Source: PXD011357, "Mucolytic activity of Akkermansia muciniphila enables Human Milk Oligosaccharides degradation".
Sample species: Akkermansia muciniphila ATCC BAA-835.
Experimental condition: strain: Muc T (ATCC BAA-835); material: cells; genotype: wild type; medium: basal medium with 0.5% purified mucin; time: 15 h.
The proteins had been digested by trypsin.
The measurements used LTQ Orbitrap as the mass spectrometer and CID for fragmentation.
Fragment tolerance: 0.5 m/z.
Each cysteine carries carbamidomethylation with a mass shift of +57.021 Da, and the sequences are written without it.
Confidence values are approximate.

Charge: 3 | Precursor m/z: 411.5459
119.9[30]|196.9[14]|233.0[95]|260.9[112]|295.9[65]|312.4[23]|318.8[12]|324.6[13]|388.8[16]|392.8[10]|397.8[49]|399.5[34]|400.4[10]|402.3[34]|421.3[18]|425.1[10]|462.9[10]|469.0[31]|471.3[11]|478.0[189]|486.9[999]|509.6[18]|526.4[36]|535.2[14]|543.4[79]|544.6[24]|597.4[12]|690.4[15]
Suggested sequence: FICGTQTLHR
Est. probability: 99%
Chemical formula: C53H85N17O15S | Error: +2.2 ppm | Explained intensity: 75% | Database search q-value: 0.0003 | Taxon: Akkermansia muciniphila | Order not fixed by the main ion series: C3-Q6, T7-L8, H9-R10
Peak labels:
y2 +HR: 312.4
y4 +TL: 526.4
y8++: 486.9
y9++ +I: 543.4
b2 +FI: 260.9
y7-H2O++: 397.8
y8-H2O++ or b4: 478.0